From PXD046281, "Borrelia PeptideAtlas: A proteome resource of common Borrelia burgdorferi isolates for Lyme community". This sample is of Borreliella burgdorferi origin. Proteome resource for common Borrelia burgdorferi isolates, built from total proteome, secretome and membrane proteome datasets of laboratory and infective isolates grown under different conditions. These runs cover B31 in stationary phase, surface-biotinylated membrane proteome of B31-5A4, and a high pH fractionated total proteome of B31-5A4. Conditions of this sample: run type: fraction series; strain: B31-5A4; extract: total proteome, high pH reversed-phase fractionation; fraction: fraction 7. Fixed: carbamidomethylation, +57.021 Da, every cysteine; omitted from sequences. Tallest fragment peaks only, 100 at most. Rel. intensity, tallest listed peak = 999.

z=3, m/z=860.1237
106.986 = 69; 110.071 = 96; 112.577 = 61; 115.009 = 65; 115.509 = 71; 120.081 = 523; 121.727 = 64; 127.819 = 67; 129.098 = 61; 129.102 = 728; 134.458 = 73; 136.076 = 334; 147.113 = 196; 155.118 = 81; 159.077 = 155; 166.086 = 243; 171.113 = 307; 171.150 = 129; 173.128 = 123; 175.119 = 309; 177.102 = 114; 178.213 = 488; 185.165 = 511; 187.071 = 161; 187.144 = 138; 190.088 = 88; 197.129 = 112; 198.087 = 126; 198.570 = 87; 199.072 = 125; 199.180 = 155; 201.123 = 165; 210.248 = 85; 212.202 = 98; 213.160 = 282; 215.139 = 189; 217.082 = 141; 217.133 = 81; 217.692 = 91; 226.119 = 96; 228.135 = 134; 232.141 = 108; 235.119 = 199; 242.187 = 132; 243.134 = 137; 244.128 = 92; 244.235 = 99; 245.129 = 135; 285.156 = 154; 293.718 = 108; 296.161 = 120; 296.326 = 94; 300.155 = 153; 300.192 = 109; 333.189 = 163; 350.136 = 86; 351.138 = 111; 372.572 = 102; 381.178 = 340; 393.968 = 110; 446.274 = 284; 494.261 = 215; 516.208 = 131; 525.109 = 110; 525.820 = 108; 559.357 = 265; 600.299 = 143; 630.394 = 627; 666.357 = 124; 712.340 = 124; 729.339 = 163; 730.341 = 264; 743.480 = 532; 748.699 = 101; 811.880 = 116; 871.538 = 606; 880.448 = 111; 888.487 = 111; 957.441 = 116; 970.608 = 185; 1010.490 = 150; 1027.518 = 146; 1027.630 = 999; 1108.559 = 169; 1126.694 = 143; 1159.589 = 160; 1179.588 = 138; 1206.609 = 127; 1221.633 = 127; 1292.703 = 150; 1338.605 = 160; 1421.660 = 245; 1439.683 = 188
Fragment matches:
- y1 +R, 175.119
- y2 +G, 232.141
- y3 +T, 333.189
- y4 +I, 446.274
- y5 +L, 559.357
- y6 +A, 630.394
- y7 +I, 743.480
- y8 +Q, 871.538
- y9 +V, 970.608
- y10 +G, 1027.630
- y11 +V, 1126.694
- b2 +IV, 213.160
- b3 +S, 300.192
- a2, 185.165
- int GSV-H2O, 226.119
- int GSV, 244.128
- int GVQ, 285.156
- imm. F, 120.081
Possible identities:
  IVSEFGKNESDTGSVGVQIALITGR as its M+1 isotope 90%
PTMs: none; Bonds covered: 13 of 24; Neutral mass: 2577.349 Da (M+1 peak); Order not shown by the fragments: I1-V2, E4-S14